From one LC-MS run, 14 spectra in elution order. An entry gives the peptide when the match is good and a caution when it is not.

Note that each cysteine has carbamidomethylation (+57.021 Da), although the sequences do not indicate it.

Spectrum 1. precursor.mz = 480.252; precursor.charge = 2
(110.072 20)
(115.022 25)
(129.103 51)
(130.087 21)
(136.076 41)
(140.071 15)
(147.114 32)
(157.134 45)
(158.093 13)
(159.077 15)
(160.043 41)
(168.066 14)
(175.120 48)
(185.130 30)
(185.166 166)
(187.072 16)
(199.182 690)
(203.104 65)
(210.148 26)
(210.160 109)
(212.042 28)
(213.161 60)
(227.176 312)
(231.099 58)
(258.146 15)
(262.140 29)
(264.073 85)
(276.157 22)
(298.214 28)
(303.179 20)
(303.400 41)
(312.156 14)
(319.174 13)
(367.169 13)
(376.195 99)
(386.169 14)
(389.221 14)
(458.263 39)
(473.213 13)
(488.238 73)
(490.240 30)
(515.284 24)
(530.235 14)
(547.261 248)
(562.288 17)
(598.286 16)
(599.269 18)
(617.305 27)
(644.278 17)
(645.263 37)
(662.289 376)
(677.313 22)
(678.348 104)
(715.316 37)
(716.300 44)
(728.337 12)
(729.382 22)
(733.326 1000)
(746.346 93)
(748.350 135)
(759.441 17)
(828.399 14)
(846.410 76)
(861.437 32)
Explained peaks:
- y1, 175.120
- y3, 319.174
- y4, 376.195
- y5, 490.240
- y6, 547.261
- y7, 662.289
- y8, 733.326
- y8++, 367.169
- y9, 846.410
- b2, 227.176
- b3, 298.214
- y1-NH3, 158.093
- y5-NH3, 473.213
- y6-NH3, 530.235
- y7-H2O, 644.278
- y7-NH3, 645.263
- y8-H2O, 715.316
- y8-NH3, 716.300
- y9-H2O, 828.399
- a2, 199.182
- int. LA-CO, 157.134
- int. AN[+0.9840]-CO, 159.077
- int. LA, 185.130
- int. AN[+0.9840], 187.072
Proposed peptide: LLAN[+0.9840]GNGGSR (0.99)

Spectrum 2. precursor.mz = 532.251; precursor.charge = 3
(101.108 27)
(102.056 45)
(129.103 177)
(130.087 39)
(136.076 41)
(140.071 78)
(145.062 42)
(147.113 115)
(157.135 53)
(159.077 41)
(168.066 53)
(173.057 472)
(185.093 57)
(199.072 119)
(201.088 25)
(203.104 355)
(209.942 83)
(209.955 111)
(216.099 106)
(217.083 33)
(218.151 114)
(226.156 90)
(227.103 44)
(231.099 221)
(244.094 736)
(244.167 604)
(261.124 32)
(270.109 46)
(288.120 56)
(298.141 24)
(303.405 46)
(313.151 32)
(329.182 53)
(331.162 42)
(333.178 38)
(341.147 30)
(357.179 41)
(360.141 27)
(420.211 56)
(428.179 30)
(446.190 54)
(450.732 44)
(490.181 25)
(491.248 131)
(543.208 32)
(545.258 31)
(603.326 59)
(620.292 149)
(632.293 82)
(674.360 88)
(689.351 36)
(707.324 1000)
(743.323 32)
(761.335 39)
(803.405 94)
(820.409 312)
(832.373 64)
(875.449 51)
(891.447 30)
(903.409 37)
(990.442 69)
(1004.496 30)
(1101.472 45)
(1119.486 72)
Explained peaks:
- y1, 147.113
- y2, 244.167
- y6, 689.351
- y8, 875.449
- y9, 1004.496
- b2, 231.099
- b3, 360.141
- y1-H2O, 129.103
- y1-NH3, 130.087
- y2-H2O, 226.156
- a2, 203.104
- int. ESA-H2O, 270.109
- int. ESA, 288.120
- int. DSK-H2O, 313.151
- int. DSK, 331.162
- int. DSKD, 446.190
- imm. K, 101.108
- imm. E, 102.056
Proposed peptide: TEESAAESVDSKDPK as its M+2 isotope (0.99)

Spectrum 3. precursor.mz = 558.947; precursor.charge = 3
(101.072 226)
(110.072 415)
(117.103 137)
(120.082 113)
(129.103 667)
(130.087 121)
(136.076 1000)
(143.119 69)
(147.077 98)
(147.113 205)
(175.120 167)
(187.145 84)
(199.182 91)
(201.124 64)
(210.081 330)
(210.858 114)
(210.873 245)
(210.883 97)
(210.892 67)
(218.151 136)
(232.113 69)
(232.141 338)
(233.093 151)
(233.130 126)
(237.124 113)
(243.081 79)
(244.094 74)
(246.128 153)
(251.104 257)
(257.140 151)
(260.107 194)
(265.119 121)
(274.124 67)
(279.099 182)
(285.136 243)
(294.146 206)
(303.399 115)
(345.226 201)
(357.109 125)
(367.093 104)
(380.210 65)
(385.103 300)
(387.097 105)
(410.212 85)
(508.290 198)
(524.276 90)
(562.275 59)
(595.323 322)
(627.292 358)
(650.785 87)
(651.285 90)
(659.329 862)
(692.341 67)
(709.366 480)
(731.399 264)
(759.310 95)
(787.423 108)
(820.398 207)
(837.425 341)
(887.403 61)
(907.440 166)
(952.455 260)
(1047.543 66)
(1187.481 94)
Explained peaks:
- y1, 175.120
- y4, 562.275
- y5, 659.329
- y6, 787.423
- y8, 1047.543
- y8++, 524.276
- b2, 285.136
- b5, 627.292
- b7, 887.403
- b3-H2O, 380.210
- a2, 257.140
- imm. H, 110.072
- imm. F, 120.082
- imm. Y, 136.076
Proposed peptide: HFINDPYKPYHSR as its M+1 isotope (0.99)

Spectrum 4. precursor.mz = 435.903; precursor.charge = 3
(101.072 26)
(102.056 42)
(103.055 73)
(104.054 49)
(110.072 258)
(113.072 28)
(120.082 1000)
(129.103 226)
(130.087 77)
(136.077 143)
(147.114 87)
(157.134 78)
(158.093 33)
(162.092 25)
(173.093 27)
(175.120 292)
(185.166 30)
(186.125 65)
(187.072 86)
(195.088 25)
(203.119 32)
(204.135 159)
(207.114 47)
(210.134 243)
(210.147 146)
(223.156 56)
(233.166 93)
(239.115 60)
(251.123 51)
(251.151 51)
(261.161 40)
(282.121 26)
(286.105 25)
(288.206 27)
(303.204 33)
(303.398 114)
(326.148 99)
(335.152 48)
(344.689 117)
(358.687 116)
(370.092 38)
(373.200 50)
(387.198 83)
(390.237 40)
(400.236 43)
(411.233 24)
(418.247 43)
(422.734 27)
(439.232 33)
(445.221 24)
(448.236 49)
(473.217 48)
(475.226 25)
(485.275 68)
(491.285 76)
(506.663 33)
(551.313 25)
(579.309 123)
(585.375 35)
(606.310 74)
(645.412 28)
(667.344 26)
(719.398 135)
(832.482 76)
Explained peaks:
- y1, 147.114
- y2, 204.135
- y3, 303.204
- y4, 390.237
- y5, 491.285
- y6, 606.310
- y7, 719.398
- y8, 832.482
- y9++, 485.275
- y11++, 579.309
- b4, 473.217
- y1-H2O, 129.103
- y1-NH3, 130.087
- y2-H2O, 186.125
- a2, 207.114
- a4, 445.221
- int. HI-CO, 223.156
- int. TH, 239.115
- int. HI, 251.151
- int. STH, 326.148
- int. STHI, 439.232
- imm. H, 110.072
- imm. F, 120.082
Proposed peptide: FSTHILDTSVGK as its M+1 isotope (0.99)

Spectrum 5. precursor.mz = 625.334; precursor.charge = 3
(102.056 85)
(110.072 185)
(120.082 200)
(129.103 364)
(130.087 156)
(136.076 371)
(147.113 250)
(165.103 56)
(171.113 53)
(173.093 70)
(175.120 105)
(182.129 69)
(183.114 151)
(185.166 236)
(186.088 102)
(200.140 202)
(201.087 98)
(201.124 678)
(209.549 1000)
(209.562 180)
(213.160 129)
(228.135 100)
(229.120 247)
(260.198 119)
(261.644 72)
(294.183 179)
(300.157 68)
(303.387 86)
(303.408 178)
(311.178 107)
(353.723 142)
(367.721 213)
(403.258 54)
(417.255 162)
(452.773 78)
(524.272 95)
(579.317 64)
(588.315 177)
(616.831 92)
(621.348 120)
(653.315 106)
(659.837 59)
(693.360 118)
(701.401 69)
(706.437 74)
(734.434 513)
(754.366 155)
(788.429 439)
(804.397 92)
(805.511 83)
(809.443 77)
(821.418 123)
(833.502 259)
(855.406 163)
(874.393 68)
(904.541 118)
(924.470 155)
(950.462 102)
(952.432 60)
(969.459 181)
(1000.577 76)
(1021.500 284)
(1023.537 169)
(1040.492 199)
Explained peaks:
- y1, 147.113
- y2, 294.183
- y4, 524.272
- y5, 653.315
- y6, 754.366
- y7, 855.406
- y8, 969.459
- y9, 1040.492
- y15+++, 579.317
- b4++, 261.644
- b5, 621.348
- b5++, 311.178
- b6, 734.434
- b6++, 367.721
- b7, 833.502
- b7++, 417.255
- b8, 904.541
- b8++, 452.773
- y1-H2O, 129.103
- y1-NH3, 130.087
- y8-NH3, 952.432
- b9-H2O, 1000.577
- a6, 706.437
- a7, 805.511
- imm. E, 102.056
- imm. H, 110.072
- imm. F, 120.082
Proposed peptide: HLRDVLVANTTETEFK as its M+1 isotope (0.99)

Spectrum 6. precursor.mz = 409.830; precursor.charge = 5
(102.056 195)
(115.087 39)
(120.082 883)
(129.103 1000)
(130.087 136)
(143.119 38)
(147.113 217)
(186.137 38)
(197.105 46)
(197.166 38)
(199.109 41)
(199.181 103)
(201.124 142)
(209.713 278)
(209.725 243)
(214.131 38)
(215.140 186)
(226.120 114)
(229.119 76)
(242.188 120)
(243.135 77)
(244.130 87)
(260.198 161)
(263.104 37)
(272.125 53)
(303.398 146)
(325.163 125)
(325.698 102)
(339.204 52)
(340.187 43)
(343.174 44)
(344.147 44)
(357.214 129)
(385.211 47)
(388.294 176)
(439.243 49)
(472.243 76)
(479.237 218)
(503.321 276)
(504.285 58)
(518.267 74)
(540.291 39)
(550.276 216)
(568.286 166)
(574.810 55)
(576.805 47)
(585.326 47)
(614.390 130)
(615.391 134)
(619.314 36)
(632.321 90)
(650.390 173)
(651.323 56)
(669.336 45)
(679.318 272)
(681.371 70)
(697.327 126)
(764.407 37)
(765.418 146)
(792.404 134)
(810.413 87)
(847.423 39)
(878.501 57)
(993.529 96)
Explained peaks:
- y1, 147.113
- y2, 260.198
- y3, 388.294
- y4, 503.321
- y5, 650.390
- y5++, 325.698
- y6, 765.418
- y7, 878.501
- y8, 993.529
- b2, 243.135
- b7, 681.371
- b8, 810.413
- y1-H2O, 129.103
- y1-NH3, 130.087
- y2-H2O, 242.188
- y3-NH3++, 186.137
- b8-H2O, 792.404
- b11-H2O++, 574.810
- a2, 215.140
- int. PGA, 226.120
- int. EGR-H2O, 325.163
- int. EGR, 343.174
- int. DLD, 344.147
- int. LKD, 357.214
- int. KDLD, 472.243
- int. FDKL, 504.285
- imm. E, 102.056
- imm. F, 120.082
Proposed peptide: IEGRPGAELKDLDFDKLK as its M+1 isotope (0.99)

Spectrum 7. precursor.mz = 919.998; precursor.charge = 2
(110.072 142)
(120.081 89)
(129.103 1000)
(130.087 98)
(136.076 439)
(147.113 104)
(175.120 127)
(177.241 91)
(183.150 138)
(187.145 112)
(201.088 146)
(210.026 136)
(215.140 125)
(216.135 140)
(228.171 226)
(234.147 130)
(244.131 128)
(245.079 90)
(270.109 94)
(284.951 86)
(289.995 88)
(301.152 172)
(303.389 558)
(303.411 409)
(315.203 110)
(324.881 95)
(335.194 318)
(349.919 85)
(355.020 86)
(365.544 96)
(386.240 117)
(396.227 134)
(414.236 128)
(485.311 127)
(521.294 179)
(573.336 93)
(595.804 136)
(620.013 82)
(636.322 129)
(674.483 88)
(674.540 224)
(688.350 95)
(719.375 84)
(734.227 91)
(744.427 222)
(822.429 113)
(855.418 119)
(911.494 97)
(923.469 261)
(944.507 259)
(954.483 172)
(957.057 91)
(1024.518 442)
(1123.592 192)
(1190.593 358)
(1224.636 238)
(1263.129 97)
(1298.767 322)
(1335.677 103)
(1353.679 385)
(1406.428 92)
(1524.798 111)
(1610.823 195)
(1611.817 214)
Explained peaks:
- y1, 147.113
- y2, 234.147
- y3, 335.194
- y5, 521.294
- y6, 636.322
- y9, 923.469
- y10, 1024.518
- y11, 1123.592
- y12, 1224.636
- y13, 1353.679
- y16, 1610.823
- b2, 228.171
- b3, 315.203
- b5, 485.311
- y1-H2O, 129.103
- y1-NH3, 130.087
- y2-H2O, 216.135
- y13-H2O, 1335.677
- int. KSGI, 386.240
- y16 13C, 1611.817
Proposed peptide: VKSGIETVTSTVDSVTSK as its M+1 isotope (0.99)

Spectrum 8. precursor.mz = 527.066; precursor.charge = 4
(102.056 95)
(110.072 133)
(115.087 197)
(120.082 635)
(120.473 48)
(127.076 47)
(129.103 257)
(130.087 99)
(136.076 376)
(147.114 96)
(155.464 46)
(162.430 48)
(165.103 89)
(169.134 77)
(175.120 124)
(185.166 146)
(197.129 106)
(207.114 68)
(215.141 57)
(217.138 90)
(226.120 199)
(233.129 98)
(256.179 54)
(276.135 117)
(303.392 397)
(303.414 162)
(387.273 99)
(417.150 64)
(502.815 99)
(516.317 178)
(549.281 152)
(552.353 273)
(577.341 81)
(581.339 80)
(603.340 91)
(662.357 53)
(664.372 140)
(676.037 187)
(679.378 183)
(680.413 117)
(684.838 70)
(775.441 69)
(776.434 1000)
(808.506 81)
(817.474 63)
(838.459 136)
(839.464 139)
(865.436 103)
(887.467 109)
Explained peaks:
- y1, 175.120
- y3, 387.273
- y4, 516.317
- y5, 679.378
- y6, 776.434
- b2, 256.179
- b5, 581.339
- b6, 680.413
- b7, 808.506
- b9++, 502.815
- b10++, 552.353
- y5-NH3, 662.357
- y7-NH3, 887.467
- imm. E, 102.056
- imm. Y, 136.076
Proposed peptide: RVPVEVKVPVPQPYEVIR as its M+1 isotope (0.99)

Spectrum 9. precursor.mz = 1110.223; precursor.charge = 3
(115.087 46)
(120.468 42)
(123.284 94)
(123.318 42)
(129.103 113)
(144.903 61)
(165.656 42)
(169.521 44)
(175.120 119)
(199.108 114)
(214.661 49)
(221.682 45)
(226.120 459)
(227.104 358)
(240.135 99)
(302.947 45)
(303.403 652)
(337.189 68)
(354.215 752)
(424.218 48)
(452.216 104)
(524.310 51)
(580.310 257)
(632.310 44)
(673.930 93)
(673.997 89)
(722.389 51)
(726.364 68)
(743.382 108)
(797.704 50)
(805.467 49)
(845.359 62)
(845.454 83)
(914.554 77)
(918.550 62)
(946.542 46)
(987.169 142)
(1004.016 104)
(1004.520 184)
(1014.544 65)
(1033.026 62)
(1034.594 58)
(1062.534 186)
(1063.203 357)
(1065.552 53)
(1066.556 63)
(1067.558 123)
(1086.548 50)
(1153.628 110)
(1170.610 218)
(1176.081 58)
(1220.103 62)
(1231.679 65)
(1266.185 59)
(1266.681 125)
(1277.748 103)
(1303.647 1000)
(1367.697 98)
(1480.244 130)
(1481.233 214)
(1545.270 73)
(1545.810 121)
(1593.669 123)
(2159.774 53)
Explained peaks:
- y1, 175.120
- y7, 805.467
- y8, 918.550
- y11, 1231.679
- y17++, 1004.016
- y21++, 1176.081
- y24++, 1303.647
- y25++, 1367.697
- y27++, 1480.244
- y29+++, 1062.534
- b3, 240.135
- b7, 722.389
- a2, 115.087
- int. PQK, 354.215
- int. PEPQ, 452.216
- int. PEPQK, 580.310
- y17++ 13C, 1004.520
Proposed peptide: AAPEPQKPASSAADCSLVCRPSELPIYGSLR as its M+1 isotope (0.90)

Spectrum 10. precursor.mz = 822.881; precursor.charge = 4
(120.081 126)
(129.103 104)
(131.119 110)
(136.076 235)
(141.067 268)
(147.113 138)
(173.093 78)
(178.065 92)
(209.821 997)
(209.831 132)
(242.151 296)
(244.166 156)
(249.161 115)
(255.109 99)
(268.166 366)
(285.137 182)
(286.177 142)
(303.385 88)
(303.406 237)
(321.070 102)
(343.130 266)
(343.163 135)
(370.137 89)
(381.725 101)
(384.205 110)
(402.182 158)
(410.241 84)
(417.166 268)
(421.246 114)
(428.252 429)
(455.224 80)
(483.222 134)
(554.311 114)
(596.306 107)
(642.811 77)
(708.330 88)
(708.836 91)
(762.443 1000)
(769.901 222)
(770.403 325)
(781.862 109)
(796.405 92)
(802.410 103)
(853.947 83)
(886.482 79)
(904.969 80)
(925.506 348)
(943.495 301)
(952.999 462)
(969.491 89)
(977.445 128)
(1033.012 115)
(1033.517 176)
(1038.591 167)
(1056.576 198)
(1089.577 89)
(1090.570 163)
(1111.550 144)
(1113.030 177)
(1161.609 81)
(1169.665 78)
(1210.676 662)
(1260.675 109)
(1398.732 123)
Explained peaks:
- y1, 147.113
- y8, 977.445
- b8, 969.491
- b11++, 642.811
- b12++, 708.330
- b13++, 781.862
- y1-H2O, 129.103
- imm. F, 120.081
- imm. Y, 136.076
- b12++ 13C, 708.836
Proposed peptide: YRGHLDNISNNMFIGATNYENN[+0.9840]EMNNIK as its M+1 isotope (0.15); else YRGHLDNISNNMFIGATNYENNEMN[+0.9840]NIK as its M+1 isotope (0.15); else YRGHLDNISNNMFIGATNYEN[+0.9840]NEMNNIK as its M+1 isotope (0.15); else YRGHLDNISNNMFIGATNYENNEMNN[+0.9840]IK as its M+1 isotope (0.10); else none of these (0.45)

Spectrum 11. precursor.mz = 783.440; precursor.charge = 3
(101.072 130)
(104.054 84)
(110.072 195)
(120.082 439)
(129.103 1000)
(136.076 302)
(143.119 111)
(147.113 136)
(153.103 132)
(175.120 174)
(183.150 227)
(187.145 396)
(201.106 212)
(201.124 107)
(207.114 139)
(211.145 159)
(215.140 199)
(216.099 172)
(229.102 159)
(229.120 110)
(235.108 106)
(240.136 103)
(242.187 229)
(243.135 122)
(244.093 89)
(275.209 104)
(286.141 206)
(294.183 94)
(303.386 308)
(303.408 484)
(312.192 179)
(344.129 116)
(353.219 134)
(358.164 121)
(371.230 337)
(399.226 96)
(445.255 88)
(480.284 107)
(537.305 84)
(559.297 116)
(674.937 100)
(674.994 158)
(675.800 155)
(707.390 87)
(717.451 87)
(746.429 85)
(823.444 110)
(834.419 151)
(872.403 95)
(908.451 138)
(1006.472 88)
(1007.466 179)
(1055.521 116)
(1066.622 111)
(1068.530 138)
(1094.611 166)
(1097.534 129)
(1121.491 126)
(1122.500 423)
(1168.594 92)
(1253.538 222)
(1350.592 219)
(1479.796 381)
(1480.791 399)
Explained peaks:
- y1, 147.113
- y2, 275.209
- y4, 537.305
- y7, 908.451
- y8, 1055.521
- y12, 1479.796
- b2, 242.187
- b3, 371.230
- b10, 1066.622
- y1-H2O, 129.103
- b3-H2O, 353.219
- imm. Q, 101.072
- imm. F, 120.082
- y12 13C, 1480.791
Proposed peptide: LKEPLTSVPTILFNEQFDKK as its M+1 isotope (0.99)

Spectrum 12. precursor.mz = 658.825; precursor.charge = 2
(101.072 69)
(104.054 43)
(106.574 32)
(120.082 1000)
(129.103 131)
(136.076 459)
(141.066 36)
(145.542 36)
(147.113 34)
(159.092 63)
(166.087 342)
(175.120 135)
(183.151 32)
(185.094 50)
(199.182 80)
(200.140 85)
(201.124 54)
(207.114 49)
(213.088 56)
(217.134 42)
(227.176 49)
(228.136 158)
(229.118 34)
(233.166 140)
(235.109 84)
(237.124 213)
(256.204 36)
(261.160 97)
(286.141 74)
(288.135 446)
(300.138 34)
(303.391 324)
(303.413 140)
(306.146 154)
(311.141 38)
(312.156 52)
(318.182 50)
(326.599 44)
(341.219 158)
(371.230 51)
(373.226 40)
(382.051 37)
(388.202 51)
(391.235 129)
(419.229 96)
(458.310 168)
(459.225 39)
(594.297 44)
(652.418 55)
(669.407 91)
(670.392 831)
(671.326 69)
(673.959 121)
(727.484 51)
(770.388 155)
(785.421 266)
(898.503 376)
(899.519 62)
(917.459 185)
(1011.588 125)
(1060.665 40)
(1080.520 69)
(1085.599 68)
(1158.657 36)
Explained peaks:
- y1, 166.087
- y2, 237.124
- b2, 200.140
- b4, 388.202
- b7, 671.326
- b8, 770.388
- b9, 917.459
- b10, 1080.520
- int. MAP, 300.138
- int. PDV, 312.156
- int. PDVF, 459.225
- imm. M, 104.054
- imm. F, 120.082
- imm. Y, 136.076
Proposed peptide: AKGMAPDVFYAF (0.99)

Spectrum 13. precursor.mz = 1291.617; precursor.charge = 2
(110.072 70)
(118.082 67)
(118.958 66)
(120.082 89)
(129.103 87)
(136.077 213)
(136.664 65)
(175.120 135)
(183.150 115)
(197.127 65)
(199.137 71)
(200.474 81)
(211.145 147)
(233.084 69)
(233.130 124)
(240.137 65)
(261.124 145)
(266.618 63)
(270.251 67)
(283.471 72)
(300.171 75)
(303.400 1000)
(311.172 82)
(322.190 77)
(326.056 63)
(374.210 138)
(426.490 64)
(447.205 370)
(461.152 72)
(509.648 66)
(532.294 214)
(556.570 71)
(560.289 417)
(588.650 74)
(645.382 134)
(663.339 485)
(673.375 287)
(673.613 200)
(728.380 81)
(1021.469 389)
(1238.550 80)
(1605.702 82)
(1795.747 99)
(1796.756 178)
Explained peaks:
- y1, 175.120
- y2, 322.190
- y5, 663.339
- y8, 1021.469
- b2, 211.145
- b3, 374.210
- b4, 560.289
- b5, 673.375
- a2, 183.150
- a4, 532.294
- a5, 645.382
- int. PYW, 447.205
- imm. H, 110.072
- imm. F, 120.082
- imm. Y, 136.077
Proposed peptide: IPYWLIGNSWNTDWGDHGFFR as its M+1 isotope (0.85); else none of these (0.15)

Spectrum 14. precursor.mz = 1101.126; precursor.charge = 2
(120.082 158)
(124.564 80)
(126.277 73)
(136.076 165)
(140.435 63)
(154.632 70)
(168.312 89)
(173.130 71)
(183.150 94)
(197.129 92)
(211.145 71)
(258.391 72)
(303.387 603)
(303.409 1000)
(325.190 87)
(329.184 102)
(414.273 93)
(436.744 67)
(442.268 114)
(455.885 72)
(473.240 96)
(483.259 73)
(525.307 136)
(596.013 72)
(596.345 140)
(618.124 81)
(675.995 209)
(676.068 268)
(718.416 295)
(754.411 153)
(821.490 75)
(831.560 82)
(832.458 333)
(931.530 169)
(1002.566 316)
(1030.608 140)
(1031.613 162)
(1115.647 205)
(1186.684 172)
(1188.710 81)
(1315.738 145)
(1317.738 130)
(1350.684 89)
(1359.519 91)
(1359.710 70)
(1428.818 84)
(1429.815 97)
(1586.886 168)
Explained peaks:
- y9, 1115.647
- y10, 1186.684
- b2, 211.145
- a2, 183.150
Proposed peptide: LPEQRPVPPAERRDAVITR as its M+1 isotope (0.60); else PIRSIPKPPSAGAPTTPTTRR (0.05); else none of these (0.35)
More than one peptide fits the precursor and some of the fragments.

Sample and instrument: The sample under study is from Drosophila melanogaster. Cleaved with trypsin. Fragmentation technique: HCD.